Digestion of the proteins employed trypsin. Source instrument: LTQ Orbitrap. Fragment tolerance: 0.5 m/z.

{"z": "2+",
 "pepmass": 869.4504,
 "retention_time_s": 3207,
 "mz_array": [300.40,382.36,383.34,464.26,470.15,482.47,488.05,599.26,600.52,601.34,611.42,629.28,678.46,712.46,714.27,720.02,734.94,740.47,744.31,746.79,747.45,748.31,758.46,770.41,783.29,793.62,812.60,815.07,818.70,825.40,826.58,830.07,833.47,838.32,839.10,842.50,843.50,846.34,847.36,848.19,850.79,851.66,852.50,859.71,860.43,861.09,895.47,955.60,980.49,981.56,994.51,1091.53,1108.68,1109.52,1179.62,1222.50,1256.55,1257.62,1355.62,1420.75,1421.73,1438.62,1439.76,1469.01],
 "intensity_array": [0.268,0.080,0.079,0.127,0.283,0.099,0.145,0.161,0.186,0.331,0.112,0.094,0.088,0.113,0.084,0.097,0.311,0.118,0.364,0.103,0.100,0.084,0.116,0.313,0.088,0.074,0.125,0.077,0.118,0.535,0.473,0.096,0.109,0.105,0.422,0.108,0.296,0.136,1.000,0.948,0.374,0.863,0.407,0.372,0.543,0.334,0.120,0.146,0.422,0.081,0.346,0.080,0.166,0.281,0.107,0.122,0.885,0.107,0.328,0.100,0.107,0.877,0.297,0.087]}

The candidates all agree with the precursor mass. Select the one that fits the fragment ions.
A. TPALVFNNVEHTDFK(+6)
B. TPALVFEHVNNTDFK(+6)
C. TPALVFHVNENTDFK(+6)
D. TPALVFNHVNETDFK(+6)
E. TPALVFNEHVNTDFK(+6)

(B)

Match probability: 0.99
Assignments: 744.31 y6, 843.50 y7, 980.49 y8, 1109.52 y9, 1256.55 y10, 1355.62 y11, 678.46 y11(2+), 734.94 y12(2+), 770.41 y13(2+), 629.28 b6, 758.46 b7, 895.47 b8, 994.51 b9, 1108.68 b10, 1222.50 b11, 1438.62 b13, 720.02 b13(2+), 793.62 b14(2+), 464.26 b5-H2O, 611.42 b6-H2O, 1420.75 b13-H2O, 1421.73 b13-NH3, 601.34 a6, 1091.53 b10-NH3 or y9-H2O, 860.43 precursor-H2O(2+), 981.56 y8 13C, 1257.62 y10 13C, 1439.76 b13 13C